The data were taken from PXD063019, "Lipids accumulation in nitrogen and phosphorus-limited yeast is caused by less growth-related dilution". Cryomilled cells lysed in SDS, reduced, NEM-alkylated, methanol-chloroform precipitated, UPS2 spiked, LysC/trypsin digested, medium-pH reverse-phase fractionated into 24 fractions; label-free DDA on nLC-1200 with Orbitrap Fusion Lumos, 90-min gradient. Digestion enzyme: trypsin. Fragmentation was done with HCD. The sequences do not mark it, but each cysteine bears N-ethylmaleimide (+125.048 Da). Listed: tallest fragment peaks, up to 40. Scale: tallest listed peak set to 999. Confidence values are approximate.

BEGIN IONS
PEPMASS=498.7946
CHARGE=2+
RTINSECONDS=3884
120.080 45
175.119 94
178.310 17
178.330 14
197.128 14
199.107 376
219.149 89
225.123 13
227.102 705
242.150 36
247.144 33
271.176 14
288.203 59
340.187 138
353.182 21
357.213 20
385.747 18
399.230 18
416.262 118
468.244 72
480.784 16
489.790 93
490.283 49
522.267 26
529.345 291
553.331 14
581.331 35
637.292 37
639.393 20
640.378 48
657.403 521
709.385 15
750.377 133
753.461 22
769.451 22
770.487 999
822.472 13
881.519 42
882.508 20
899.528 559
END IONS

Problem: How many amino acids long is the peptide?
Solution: The peptide has 8 residues.

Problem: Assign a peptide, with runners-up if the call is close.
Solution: PEIQLQLR
Reliability: 99%
Not ruled out: none in contention

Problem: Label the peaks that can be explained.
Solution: [(175.119, "y1"), (199.107, "a2"), (227.102, "b2"), (242.150, "internal-IQ"), (271.176, "y2-NH3"), (288.203, "y2"), (340.187, "b3"), (385.747, "y6 2+"), (416.262, "y3"), (468.244, "b4"), (489.790, "precursor-H2O 2+"), (490.283, "precursor-NH3 2+"), (529.345, "y4"), (553.331, "a5"), (581.331, "b5"), (640.378, "y5-NH3"), (657.403, "y5"), (709.385, "b6"), (753.461, "y6-NH3"), (770.487, "y6"), (822.472, "b7"), (881.519, "y7-H2O"), (882.508, "y7-NH3"), (899.528, "y7")]

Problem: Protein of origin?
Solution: DNA replication licensing factor MCM5 (Rt10032_c10g4295, A0A511KIR9, Rhodotorula toruloides), residues 133 to 140; the same sequence is also encoded elsewhere (other genes: 3).

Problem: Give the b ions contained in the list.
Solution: b2, b3, b4, b5, b6 and b7.